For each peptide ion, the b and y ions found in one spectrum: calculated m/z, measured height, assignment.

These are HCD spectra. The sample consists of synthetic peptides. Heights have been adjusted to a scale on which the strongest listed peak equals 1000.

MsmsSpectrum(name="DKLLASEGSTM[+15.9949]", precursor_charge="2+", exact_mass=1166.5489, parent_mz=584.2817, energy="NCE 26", data=[(166.053, 1000, "y1"), (244.129, 204, "b2"), (267.101, 625, "y2"), (354.133, 113, "y3"), (357.213, 236, "b3"), (379.208, 6, "b7++"), (407.719, 6, "b8++"), (411.154, 249, "y4"), (470.297, 531, "b4"), (540.197, 172, "y5"), (541.334, 482, "b5"), (627.229, 469, "y6"), (628.366, 128, "b6"), (698.266, 413, "y7"), (757.409, 161, "b7"), (811.350, 81, "y8"), (814.430, 121, "b8"), (901.463, 125, "b9"), (924.434, 60, "y9"), (1002.510, 187, "b10")])

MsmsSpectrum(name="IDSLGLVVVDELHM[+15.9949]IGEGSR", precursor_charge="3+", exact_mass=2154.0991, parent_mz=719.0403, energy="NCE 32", data=[(175.119, 147, "y1"), (229.118, 1000, "b2"), (316.150, 721, "b3"), (319.172, 213, "y3"), (429.234, 75, "b4"), (448.215, 71, "y4"), (451.711, 216, "y8++"), (486.256, 335, "b5"), (505.237, 462, "y5"), (508.253, 57, "y9++"), (572.774, 121, "y10++"), (599.340, 58, "b6"), (618.321, 343, "y6"), (630.288, 307, "y11++"), (679.822, 601, "y12++"), (729.356, 865, "y13++"), (765.356, 321, "y7"), (778.891, 813, "y14++"), (835.433, 255, "y15++"), (863.943, 885, "y16++"), (902.415, 422, "y8"), (920.485, 97, "y17++"), (964.001, 233, "y18++"), (1015.499, 168, "y9"), (1021.515, 196, "y19++"), (1144.542, 112, "y10"), (1259.568, 383, "y11"), (1358.637, 327, "y12"), (1457.705, 207, "y13"), (1556.774, 74, "y14")])

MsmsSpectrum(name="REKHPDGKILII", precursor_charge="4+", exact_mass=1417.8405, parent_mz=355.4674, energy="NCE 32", data=[(132.102, 878, "y1"), (276.156, 92, "b4++"), (286.151, 119, "b2"), (382.196, 166, "b6++"), (392.228, 147, "b10+++"), (410.707, 128, "b7++"), (414.246, 404, "b3"), (474.754, 659, "b8++"), (531.296, 457, "b9++"), (551.305, 1000, "b4"), (587.838, 140, "b10++"), (763.385, 196, "b6"), (820.406, 80, "b7"), (948.501, 59, "b8")])

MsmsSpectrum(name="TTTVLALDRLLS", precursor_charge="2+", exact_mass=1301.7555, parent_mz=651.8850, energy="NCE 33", data=[(106.050, 26, "y1"), (203.103, 378, "b2"), (219.134, 103, "y2"), (304.150, 171, "b3"), (332.218, 4, "y3"), (358.719, 3, "y6++"), (403.219, 173, "b4"), (450.779, 15, "y8++"), (486.280, 119, "b9++"), (488.319, 196, "y4"), (516.303, 50, "b5"), (542.822, 3, "b10++"), (587.340, 23, "b6"), (603.346, 285, "y5"), (700.424, 16, "b7"), (716.430, 487, "y6"), (787.467, 979, "y7"), (900.551, 1000, "y8"), (971.552, 142, "b9"), (999.620, 227, "y9"), (1084.636, 183, "b10"), (1100.667, 270, "y10"), (1197.720, 9, "b11"), (1201.715, 6, "y11")])

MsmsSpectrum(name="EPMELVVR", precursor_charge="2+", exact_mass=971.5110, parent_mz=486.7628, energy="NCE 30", data=[(175.119, 264, "y1"), (227.103, 11, "b2"), (274.187, 370, "y2"), (358.143, 10, "b3"), (373.256, 601, "y3"), (373.715, 45, "y6++"), (422.241, 100, "y7++"), (486.340, 1000, "y4"), (615.382, 526, "y5"), (746.423, 545, "y6")])

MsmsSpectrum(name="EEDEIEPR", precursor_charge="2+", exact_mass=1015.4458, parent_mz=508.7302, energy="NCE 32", data=[(175.119, 131, "y1"), (257.653, 12, "y4++"), (259.092, 59, "b2"), (272.172, 1000, "y2"), (374.119, 21, "b3"), (401.214, 442, "y3"), (503.162, 19, "b4"), (514.298, 511, "y4"), (643.341, 222, "y5"), (758.368, 505, "y6"), (887.411, 34, "y7")])